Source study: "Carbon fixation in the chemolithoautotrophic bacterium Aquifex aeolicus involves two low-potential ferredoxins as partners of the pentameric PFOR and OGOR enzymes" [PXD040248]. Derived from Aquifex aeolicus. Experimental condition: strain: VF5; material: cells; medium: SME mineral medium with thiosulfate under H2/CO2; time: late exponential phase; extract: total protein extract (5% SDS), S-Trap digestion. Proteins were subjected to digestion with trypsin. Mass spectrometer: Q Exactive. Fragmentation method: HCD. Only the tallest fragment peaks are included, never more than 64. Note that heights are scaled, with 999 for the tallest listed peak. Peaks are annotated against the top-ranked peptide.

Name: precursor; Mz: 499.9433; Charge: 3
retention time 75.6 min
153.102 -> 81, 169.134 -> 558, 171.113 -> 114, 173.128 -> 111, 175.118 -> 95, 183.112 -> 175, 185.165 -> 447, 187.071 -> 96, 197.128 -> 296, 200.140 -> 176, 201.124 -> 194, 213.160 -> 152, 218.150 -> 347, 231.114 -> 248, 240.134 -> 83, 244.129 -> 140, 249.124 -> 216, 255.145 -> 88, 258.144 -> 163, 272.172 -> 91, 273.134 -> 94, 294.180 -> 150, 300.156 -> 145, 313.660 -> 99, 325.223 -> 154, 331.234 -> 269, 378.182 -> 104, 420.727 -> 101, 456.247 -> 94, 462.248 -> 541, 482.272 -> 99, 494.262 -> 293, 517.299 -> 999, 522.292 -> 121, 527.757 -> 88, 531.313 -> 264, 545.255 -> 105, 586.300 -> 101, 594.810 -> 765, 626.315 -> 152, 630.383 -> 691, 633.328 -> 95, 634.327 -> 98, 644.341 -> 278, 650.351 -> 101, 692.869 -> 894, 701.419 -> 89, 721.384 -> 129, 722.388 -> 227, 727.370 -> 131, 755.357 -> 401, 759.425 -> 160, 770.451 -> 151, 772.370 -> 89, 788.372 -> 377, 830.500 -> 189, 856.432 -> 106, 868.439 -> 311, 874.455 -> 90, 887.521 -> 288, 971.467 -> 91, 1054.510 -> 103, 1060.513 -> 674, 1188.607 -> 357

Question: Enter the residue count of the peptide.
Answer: 14 residues.

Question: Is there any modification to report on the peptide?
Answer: No, nothing to report.

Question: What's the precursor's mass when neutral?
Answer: Mass (neutral) 1496.808 Da, computed as (m/z − 1.00728) × 3.

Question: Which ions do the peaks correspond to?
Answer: 218.150 y2, 331.234 y3, 517.299 y5, 630.383 y6, 759.425 y7, 874.455 y8, 1060.513 y10, 1188.607 y11, 594.810 y11^2, 644.341 y12^2, 692.869 y13^2, 462.248 y13^3, 868.439 b8, 200.140 y2-H2O, 201.124 y2-NH3, 856.432 y8-H2O, 586.300 y11-NH3^2, 721.384 b7-H2O, 494.262 parent-NH3^3, 169.134 int. PV-CO, 171.113 int. IG, 187.071 int. GE, 197.128 int. PV, 300.156 int. EIG, 325.223 int. PVK, 626.315 int. PVKGED

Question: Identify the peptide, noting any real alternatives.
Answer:
1. IPVKGEDEIGELAK (confidence 0.99)